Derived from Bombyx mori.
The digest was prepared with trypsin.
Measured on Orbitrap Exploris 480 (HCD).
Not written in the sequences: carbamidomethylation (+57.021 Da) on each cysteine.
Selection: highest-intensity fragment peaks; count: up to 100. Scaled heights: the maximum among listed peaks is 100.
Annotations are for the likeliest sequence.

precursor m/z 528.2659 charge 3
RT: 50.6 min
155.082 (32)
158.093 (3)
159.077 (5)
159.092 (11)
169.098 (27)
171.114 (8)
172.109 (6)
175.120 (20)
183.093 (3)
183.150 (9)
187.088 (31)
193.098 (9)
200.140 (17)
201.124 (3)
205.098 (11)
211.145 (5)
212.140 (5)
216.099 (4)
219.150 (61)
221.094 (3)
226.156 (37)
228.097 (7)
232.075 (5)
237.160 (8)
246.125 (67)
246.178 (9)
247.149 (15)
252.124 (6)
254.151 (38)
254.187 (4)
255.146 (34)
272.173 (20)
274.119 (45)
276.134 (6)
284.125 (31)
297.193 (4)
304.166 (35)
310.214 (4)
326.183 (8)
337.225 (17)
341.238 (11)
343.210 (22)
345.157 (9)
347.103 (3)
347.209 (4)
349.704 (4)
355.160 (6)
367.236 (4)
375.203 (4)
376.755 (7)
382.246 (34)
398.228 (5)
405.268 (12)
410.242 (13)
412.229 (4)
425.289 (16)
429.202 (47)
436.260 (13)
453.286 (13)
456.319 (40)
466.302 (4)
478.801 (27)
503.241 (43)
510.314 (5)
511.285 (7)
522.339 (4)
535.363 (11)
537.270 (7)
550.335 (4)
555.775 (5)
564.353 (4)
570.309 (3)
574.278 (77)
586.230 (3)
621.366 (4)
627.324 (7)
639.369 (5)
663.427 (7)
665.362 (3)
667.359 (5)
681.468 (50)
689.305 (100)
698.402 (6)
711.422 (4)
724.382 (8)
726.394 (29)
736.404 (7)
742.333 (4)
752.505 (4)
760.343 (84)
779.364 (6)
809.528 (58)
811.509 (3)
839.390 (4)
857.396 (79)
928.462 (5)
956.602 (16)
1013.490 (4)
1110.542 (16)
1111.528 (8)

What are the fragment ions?
  175.120 y1
  272.173 y2
  343.210 y3
  172.109 y3 2+
  503.241 y4
  252.124 y4 2+
  574.278 y5
  689.305 y6
  760.343 y7
  857.396 y8
  429.202 y8 2+
  1013.490 y10
  1110.542 y11
  555.775 y11 2+
  274.119 b2
  345.157 b3
  570.309 b5
  627.324 b6
  726.394 b7
  412.229 b8 2+
  158.093 y1-NH3
  255.146 y2-NH3
  326.183 y3-NH3
  742.333 y7-H2O
  839.390 y8-H2O
  246.125 a2
  698.402 a7
  155.082 internal-PG
  169.098 internal-PA
  200.140 internal-AK
  226.156 internal-KP
  232.075 internal-AC
  254.151 internal-PGV
  284.125 internal-PAD
  297.193 internal-AKP
  347.103 internal-DAC
  355.160 internal-PADA
  382.246 internal-KPGV
  537.270 internal-PGVPAD
  586.230 internal-PADACA
  159.092 immonium W

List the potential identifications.
SWAKPGVPADACAPR
Confidence in the match: 0.99